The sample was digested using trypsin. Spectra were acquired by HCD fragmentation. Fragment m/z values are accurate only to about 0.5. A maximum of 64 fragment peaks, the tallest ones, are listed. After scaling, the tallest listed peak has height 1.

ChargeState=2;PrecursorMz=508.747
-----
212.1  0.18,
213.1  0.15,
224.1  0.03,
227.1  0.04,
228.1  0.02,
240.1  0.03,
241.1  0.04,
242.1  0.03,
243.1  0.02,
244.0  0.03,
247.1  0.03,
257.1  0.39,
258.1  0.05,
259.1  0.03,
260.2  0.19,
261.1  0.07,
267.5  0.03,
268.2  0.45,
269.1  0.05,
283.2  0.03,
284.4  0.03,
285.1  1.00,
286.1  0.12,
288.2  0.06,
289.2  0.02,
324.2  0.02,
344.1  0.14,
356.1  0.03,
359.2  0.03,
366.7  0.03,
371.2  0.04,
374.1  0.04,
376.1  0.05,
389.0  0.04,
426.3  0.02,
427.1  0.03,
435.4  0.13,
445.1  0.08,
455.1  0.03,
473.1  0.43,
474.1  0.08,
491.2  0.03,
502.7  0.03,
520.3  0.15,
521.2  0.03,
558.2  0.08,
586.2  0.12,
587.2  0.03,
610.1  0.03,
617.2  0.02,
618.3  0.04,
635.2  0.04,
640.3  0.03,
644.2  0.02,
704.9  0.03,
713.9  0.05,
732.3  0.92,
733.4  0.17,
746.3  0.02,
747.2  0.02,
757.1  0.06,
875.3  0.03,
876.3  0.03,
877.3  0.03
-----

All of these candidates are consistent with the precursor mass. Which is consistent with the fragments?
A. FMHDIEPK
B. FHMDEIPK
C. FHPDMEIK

It is C, FHPDMEIK. The counts of b and y ions that match are 3 for A, 5 for B and 9 for C.

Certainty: very strong, 99%
Fragment assignments: 257.1 = a2; 260.2 = y2; 285.1 = b2; 371.2 = y3-H2O; 435.4 = y7 2+; 520.3 = y4; 521.2 = y4 isotope; 617.2 = y5-H2O; 618.3 = y5-NH3; 732.3 = y6; 733.4 = y6 isotope